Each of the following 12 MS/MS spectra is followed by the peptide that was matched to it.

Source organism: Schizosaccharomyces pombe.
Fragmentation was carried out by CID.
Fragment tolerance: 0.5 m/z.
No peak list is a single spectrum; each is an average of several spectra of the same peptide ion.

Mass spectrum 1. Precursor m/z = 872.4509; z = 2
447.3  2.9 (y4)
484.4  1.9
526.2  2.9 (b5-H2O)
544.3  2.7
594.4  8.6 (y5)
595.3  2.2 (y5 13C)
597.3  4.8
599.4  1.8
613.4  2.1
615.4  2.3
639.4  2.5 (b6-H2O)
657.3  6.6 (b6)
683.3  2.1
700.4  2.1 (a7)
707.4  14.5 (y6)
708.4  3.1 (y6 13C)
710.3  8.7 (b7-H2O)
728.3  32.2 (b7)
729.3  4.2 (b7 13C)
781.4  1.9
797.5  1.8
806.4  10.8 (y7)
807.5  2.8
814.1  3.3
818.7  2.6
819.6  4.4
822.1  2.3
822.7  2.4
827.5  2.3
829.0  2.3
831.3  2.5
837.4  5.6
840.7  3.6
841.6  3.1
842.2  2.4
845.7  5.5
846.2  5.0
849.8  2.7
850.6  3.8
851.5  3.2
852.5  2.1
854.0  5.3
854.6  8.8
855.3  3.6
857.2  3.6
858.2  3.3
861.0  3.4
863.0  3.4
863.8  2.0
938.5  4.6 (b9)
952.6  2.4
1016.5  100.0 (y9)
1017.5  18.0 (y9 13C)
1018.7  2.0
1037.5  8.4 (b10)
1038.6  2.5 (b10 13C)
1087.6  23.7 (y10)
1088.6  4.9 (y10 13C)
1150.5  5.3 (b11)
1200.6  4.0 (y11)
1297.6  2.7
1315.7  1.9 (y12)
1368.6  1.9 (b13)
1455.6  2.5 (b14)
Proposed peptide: ALEDDLAPIVIM(+15.99)ASNR
Assignment confidence: 99%

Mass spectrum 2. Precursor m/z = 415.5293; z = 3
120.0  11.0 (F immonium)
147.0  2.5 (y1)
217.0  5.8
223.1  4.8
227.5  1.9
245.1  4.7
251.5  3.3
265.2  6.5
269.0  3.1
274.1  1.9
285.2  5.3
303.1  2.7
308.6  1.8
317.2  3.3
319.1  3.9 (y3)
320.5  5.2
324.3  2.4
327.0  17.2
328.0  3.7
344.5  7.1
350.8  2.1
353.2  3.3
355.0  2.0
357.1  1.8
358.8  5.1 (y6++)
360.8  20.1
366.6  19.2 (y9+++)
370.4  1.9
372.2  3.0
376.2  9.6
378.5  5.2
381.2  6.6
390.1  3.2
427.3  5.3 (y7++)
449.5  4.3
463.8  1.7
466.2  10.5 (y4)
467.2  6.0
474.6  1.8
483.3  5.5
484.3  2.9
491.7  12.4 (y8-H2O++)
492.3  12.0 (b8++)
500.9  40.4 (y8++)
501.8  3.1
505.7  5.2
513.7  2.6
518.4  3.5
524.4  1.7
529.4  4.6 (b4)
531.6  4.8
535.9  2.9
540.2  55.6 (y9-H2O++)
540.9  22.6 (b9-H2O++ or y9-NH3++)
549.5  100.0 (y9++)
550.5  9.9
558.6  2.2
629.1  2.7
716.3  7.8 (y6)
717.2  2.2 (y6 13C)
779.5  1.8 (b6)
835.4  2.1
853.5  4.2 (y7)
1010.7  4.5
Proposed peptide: FPFHSYFGDK
Assignment confidence: 99%

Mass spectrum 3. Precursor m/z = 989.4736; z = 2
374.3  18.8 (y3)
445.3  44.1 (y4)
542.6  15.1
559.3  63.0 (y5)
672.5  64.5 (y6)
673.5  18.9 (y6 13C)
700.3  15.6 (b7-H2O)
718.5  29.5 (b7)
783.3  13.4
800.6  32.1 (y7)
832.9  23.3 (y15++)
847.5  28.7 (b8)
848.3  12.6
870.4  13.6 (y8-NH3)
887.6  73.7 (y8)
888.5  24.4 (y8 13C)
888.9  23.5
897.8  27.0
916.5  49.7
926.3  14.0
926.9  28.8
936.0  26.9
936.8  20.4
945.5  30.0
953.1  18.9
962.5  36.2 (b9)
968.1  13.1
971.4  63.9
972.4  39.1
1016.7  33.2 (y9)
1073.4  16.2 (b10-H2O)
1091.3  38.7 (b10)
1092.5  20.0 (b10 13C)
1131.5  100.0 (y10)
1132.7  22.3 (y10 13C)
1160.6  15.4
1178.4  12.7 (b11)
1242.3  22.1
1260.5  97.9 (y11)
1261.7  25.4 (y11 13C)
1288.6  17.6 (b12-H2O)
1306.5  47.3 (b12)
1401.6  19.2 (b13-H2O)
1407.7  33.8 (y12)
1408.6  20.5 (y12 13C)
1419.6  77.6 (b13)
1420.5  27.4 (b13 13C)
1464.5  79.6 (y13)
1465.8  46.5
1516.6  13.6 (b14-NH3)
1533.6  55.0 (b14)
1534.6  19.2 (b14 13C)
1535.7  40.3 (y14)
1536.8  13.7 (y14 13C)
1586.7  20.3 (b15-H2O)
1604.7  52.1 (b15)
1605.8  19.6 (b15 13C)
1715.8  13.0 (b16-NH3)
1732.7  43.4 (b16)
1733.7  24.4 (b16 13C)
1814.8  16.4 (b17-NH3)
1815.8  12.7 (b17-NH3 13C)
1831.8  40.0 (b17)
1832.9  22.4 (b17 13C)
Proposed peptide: ALEEAGFEDESQLNAQVK
Assignment confidence: 99%

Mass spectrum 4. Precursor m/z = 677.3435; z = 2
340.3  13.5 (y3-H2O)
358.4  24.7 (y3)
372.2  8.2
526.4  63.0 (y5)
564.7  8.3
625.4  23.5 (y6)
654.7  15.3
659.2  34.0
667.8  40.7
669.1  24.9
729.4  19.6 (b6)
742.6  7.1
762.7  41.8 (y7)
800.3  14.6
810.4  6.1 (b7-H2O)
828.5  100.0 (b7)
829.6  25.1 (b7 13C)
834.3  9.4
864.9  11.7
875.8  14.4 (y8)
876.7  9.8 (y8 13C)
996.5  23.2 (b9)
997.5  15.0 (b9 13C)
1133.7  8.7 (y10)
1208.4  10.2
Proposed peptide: GYEEIHVPAPNK
Assignment confidence: 99%

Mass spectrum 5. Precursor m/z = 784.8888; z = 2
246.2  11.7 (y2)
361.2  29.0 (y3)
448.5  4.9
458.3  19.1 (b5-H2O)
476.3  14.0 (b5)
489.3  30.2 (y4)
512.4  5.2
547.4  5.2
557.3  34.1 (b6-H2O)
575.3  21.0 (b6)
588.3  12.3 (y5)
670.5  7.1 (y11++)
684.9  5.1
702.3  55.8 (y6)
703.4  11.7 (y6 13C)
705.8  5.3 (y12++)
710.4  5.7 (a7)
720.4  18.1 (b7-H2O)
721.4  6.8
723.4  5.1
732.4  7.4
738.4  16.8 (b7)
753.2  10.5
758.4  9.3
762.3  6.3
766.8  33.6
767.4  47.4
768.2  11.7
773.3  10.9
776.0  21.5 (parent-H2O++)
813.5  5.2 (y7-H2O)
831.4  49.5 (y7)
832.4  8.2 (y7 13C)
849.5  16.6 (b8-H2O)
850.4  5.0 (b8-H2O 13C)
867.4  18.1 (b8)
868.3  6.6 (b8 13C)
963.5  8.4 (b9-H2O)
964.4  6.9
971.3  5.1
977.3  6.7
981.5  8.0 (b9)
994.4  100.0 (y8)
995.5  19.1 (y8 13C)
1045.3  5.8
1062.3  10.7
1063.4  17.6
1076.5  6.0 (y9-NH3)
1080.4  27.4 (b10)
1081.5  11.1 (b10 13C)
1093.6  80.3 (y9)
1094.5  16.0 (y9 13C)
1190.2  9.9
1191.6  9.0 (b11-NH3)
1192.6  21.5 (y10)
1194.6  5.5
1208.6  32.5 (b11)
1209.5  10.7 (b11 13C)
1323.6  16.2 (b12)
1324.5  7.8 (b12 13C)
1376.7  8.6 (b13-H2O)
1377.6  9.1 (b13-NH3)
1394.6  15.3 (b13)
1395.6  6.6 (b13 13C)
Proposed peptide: GTAFVVYENVQDAR
Assignment confidence: 99%

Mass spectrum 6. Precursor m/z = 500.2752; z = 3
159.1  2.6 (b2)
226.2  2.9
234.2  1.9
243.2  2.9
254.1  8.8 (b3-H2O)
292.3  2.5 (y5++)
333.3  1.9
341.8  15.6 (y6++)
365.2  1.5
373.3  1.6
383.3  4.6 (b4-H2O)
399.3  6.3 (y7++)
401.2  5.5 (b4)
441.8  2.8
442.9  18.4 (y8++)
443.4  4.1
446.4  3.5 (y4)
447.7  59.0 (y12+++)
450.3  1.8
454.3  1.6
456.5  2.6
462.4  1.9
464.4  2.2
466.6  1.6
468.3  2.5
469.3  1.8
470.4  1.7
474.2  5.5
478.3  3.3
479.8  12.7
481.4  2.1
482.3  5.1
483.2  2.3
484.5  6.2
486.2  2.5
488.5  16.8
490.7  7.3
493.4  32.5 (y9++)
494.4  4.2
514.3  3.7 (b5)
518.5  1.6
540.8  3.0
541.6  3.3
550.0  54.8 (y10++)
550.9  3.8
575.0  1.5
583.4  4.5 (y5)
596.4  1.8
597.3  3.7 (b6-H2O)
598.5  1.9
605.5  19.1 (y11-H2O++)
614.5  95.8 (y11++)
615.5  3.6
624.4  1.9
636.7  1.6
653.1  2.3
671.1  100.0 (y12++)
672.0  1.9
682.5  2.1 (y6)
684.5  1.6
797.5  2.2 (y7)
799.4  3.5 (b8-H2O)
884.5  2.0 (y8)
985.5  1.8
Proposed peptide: GTIEITSDVHLVSK
Assignment confidence: 99%

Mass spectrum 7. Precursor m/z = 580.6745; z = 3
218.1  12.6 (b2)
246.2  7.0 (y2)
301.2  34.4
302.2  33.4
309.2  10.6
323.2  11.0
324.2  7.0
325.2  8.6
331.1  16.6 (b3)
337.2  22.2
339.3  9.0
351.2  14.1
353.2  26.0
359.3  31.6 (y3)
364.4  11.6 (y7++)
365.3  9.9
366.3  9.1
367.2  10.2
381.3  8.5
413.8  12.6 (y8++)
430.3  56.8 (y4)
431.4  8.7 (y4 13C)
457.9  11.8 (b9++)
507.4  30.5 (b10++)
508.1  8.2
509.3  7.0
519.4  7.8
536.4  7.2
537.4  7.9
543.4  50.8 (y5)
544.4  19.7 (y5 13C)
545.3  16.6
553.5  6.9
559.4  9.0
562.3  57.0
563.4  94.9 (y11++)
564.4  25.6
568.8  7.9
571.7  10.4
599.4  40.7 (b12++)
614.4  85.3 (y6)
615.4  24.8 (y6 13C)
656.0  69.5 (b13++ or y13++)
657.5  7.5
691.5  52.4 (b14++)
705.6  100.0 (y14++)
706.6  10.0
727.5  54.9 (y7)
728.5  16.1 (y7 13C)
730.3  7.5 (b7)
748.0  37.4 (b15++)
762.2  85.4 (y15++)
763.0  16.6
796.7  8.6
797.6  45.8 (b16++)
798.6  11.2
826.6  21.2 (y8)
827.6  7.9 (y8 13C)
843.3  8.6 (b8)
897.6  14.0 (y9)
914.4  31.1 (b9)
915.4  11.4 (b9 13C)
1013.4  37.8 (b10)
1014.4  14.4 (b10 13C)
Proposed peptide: GC(+57.02)IVGQDLAVLALAIVK
Assignment confidence: 99%

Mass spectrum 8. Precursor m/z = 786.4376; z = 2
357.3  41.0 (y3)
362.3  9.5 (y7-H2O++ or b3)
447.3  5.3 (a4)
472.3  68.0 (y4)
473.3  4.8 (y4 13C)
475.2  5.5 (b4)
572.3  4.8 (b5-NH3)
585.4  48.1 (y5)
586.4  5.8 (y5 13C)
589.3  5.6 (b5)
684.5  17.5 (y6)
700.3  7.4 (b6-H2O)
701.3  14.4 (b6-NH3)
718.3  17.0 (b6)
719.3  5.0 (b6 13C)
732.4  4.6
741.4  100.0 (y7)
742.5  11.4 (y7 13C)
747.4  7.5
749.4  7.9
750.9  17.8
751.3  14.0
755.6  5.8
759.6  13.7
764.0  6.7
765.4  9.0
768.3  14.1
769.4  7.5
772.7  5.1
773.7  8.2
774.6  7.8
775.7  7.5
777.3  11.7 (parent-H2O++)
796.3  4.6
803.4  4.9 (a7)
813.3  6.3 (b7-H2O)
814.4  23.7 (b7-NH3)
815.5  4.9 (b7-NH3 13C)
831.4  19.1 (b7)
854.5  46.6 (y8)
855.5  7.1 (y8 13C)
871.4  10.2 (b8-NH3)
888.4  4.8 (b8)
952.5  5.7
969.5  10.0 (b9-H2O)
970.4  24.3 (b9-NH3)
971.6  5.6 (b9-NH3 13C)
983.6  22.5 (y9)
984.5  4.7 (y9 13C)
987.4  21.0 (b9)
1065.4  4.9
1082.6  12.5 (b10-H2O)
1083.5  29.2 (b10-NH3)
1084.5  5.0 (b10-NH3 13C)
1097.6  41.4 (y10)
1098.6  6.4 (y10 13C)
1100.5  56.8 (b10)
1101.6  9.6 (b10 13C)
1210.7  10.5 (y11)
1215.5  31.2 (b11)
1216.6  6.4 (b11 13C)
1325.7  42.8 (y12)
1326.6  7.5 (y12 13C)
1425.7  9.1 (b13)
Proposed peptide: FVDLNEIGVLDPLK
Assignment confidence: 99%

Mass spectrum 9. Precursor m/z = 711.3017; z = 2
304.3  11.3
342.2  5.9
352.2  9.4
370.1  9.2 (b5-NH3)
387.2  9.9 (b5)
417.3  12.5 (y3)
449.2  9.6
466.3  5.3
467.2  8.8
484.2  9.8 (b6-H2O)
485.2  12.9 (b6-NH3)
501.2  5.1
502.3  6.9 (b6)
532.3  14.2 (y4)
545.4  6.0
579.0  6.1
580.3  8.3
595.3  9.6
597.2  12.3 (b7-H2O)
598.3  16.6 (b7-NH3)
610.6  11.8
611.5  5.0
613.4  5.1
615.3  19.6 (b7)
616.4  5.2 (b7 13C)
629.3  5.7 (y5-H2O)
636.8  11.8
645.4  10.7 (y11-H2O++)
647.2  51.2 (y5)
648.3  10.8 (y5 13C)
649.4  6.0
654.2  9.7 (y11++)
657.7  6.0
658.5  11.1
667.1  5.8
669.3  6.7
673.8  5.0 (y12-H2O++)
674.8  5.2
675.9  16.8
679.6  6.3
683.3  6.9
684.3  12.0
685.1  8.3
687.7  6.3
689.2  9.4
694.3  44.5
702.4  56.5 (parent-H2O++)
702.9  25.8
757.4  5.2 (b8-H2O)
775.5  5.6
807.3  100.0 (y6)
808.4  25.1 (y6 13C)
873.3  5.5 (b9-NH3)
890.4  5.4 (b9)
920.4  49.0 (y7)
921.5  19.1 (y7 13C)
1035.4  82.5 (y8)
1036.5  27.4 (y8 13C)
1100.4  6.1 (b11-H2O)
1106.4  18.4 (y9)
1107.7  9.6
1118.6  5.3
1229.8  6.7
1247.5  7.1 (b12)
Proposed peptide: GGSNADLC(+57.02)DDIER
Assignment confidence: 99%

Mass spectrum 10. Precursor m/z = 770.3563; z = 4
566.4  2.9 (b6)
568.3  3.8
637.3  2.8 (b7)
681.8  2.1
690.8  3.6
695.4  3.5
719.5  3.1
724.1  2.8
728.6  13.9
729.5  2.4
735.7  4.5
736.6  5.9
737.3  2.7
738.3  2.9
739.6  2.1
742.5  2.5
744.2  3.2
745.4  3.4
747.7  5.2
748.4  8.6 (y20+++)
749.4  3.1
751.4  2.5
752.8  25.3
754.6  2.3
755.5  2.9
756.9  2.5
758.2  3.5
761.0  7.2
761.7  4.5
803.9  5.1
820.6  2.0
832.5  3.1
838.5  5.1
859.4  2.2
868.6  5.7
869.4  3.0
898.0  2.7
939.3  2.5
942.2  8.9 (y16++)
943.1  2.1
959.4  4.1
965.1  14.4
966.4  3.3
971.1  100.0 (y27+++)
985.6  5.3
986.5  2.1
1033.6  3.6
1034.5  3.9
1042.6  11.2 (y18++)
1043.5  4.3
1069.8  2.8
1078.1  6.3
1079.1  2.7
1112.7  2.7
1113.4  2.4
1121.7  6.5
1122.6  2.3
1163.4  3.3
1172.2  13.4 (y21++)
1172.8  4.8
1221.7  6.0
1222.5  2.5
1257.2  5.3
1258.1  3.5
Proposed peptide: APPSNVAVTSANSFELLEEHDHDNDGGQK
Assignment confidence: 99%

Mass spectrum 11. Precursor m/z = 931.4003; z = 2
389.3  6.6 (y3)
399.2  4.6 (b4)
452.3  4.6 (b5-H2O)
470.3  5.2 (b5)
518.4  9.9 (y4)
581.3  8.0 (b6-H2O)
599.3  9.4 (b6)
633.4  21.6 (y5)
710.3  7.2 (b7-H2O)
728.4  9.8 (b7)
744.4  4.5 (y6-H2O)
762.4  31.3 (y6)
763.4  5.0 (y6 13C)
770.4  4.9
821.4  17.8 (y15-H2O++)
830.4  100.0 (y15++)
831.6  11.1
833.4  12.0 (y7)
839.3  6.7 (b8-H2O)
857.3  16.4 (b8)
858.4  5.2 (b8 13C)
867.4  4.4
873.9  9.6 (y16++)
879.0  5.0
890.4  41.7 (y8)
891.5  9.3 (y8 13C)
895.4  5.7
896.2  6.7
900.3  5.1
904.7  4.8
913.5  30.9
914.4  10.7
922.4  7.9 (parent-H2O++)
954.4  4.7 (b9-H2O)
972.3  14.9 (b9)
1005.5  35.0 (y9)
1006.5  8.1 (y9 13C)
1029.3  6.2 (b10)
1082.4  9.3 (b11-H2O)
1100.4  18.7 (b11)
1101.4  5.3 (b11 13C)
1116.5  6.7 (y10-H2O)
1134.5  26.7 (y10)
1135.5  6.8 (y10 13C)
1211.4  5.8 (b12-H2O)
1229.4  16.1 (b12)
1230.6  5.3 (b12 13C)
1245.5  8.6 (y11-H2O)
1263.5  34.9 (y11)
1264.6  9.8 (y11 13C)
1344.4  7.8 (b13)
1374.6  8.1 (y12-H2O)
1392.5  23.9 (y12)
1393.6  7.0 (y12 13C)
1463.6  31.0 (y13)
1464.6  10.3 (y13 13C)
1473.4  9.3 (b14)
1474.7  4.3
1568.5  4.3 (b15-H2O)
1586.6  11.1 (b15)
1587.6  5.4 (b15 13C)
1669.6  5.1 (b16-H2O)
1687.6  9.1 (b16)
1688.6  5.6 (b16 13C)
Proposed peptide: DSPVAEEEDGAEDELTR
Assignment confidence: 99%

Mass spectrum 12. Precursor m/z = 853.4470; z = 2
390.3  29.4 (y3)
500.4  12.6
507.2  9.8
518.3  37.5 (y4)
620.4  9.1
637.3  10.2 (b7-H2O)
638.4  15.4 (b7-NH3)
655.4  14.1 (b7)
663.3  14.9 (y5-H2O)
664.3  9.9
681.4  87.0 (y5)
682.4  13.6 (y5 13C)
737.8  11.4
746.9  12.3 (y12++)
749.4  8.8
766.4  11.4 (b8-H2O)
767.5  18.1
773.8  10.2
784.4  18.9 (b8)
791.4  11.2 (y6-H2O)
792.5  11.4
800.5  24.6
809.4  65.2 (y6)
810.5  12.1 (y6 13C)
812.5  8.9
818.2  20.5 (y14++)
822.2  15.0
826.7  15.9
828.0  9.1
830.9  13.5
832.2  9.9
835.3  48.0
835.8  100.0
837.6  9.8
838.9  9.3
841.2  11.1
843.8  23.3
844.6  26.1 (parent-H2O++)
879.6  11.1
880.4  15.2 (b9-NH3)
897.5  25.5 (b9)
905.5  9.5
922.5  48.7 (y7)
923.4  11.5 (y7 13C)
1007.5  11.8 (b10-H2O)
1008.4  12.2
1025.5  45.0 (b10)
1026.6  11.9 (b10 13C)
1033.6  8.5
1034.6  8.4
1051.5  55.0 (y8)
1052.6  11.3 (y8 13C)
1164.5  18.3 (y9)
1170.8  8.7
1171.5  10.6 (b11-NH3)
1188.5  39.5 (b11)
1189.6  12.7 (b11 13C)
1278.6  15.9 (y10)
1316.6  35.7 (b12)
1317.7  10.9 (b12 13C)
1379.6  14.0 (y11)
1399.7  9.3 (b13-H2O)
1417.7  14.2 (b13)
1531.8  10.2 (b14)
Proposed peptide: AAALTNLELQYQTNR
Assignment confidence: 99%